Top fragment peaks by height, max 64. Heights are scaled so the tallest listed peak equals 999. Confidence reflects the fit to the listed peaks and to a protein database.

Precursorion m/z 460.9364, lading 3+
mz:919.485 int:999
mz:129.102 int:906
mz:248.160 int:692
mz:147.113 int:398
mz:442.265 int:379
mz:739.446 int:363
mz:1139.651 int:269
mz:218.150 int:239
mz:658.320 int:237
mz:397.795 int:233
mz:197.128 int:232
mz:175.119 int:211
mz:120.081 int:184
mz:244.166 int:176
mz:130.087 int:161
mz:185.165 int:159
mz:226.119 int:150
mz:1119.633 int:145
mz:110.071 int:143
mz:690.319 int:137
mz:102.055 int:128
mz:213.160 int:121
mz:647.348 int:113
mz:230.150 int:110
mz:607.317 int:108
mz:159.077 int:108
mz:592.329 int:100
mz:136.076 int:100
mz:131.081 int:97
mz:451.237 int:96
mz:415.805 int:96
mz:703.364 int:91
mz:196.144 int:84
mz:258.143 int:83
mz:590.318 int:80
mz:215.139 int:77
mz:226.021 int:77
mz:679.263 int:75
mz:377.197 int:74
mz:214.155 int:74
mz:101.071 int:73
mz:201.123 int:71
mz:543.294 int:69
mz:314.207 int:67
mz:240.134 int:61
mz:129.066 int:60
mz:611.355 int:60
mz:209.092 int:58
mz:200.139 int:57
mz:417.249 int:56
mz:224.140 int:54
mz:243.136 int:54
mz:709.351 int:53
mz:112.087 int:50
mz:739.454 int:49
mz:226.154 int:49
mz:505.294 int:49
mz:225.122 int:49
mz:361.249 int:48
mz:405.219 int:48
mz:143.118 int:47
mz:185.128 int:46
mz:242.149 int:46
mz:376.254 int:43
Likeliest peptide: QLSANKPLREPK
Estimated confidence: strong, 90%
Could also be: none found
Modified residues: none
Elemental formula: C60H105N19O18
Theoretical neutral mass: 1379.7885 Da
Error: -0.8 ppm
Share of listed intensity explained: 31%
Neutral mass: 1379.787 Da
Order taken from the database: Q1-L2, S3-K6, P7-E10
Identified fragments:
147.113 → y(1)
244.166 → y(2)
739.446 → y(6)
1139.651 → y(10)
242.149 → b(2)
129.102 → y(1)-H2O
130.087 → y(1)-NH3
226.154 → y(2)-H2O
224.140 → b(2)-H2O
225.122 → b(2)-NH3
1119.633 → b(10)-H2O
101.071 → a(1)
214.155 → a(2)
102.055 → imm E
112.087 → imm R-NH3

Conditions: The proteins were cleaved with trypsin. Where isotope peaks gave a fragment's charge, it was converted to its singly charged m/z.